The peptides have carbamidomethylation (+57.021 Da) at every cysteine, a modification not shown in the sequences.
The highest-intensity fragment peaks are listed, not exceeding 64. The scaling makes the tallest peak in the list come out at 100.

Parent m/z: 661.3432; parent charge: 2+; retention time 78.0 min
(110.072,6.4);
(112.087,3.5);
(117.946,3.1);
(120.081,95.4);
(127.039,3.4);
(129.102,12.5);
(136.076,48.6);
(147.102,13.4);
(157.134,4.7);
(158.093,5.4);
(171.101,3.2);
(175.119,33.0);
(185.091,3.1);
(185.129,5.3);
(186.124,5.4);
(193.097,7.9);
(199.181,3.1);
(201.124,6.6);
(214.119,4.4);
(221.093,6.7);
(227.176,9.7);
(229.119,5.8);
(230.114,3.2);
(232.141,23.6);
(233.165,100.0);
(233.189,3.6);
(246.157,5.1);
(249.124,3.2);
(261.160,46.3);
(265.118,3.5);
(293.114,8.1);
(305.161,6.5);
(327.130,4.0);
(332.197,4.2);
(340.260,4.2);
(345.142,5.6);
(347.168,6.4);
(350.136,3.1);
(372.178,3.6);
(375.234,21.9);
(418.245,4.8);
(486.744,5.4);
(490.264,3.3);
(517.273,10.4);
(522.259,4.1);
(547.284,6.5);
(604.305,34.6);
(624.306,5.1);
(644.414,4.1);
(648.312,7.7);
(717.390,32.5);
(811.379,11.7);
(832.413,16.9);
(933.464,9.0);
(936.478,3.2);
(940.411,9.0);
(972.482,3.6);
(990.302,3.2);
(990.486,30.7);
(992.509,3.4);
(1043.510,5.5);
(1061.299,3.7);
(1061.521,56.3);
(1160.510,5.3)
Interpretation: FLAGTDLGGDTVR
Reliability: 0.99
Close rivals: none found
Mods: none | Elemental formula: C57H92N16O20 | Calculated mass: 1320.6674 Da | Precursor mass error: +3.4 ppm | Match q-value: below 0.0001 | Protein's organism: Chlamydomonas reinhardtii
Fragment ions:
(110.072,6.4) ?;
(112.087,3.5) imm(R-NH3);
(117.946,3.1) ?;
(120.081,95.4) imm(F);
(127.039,3.4) ?;
(129.102,12.5) ?;
(136.076,48.6) ?;
(147.102,13.4) ?;
(157.134,4.7) LA-CO internal;
(158.093,5.4) y1-NH3+;
(171.101,3.2) ?;
(175.119,33.0) y1+;
(185.091,3.1) ?;
(185.129,5.3) LA internal;
(186.124,5.4) ?;
(193.097,7.9) ?;
(199.181,3.1) ?;
(201.124,6.6) TV internal;
(214.119,4.4) ?;
(221.093,6.7) ?;
(227.176,9.7) ?;
(229.119,5.8) DL internal;
(230.114,3.2) AGT internal;
(232.141,23.6) ?;
(233.165,100.0) a2+;
(233.189,3.6) ?;
(246.157,5.1) ?;
(249.124,3.2) ?;
(261.160,46.3) b2+;
(265.118,3.5) ?;
(293.114,8.1) ?;
(305.161,6.5) ?;
(327.130,4.0) ?;
(332.197,4.2) b3+;
(340.260,4.2) ?;
(345.142,5.6) AGTD internal;
(347.168,6.4) ?;
(350.136,3.1) ?;
(372.178,3.6) ?;
(375.234,21.9) y3+;
(418.245,4.8) ?;
(486.744,5.4) y10-H2O++;
(490.264,3.3) b5+;
(517.273,10.4) ?;
(522.259,4.1) y11-H2O++;
(547.284,6.5) y5+;
(604.305,34.6) y6+;
(624.306,5.1) ?;
(644.414,4.1) ?;
(648.312,7.7) ?;
(717.390,32.5) y7+;
(811.379,11.7) ?;
(832.413,16.9) b9+;
(933.464,9.0) y9+;
(936.478,3.2) ?;
(940.411,9.0) ?;
(972.482,3.6) y10-H2O+;
(990.302,3.2) ?;
(990.486,30.7) y10+;
(992.509,3.4) ?;
(1043.510,5.5) y11-H2O+;
(1061.299,3.7) ?;
(1061.521,56.3) y11+;
(1160.510,5.3) ?

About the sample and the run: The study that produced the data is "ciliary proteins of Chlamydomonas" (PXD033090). Organism of origin: Chlamydomonas reinhardtii. Experimental condition: strain: 21gr (CC-1690, mt+); genotype: wild type; material: cilia. Proteolytic enzyme: trypsin. Acquisition: HCD on Q Exactive HF.